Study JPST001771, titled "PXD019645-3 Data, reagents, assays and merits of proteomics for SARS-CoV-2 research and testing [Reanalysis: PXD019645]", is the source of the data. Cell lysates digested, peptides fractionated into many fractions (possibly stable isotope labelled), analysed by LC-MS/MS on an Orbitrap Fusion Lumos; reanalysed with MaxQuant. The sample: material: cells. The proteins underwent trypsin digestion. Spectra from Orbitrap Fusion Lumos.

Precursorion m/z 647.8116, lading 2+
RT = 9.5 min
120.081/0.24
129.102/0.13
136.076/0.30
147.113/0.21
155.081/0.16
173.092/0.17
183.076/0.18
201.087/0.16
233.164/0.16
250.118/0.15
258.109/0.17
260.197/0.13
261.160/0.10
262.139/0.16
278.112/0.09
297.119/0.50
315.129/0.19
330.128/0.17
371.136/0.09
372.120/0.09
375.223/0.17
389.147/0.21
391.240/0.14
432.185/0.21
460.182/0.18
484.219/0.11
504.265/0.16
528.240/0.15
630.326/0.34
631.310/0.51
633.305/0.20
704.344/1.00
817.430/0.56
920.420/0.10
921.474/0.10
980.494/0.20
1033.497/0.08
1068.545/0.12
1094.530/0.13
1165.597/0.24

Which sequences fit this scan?
EANYIAEELDK (near certain)

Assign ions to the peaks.
129.102,y1-H2O
136.076,Y immonium
147.113,y1
173.092,a2
183.076,b2-H2O
201.087,b2
250.118,internal NY-CO
262.139,y2
278.112,internal NY
297.119,b3-H2O
315.129,b3
330.128,internal AEE
375.223,y3
460.182,b4-H2O
504.265,y4
633.305,y5
704.344,y6
817.430,y7
980.494,y8
1094.530,y9

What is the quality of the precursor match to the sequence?
theoretical_mz=647.8117; error=-0.2 ppm.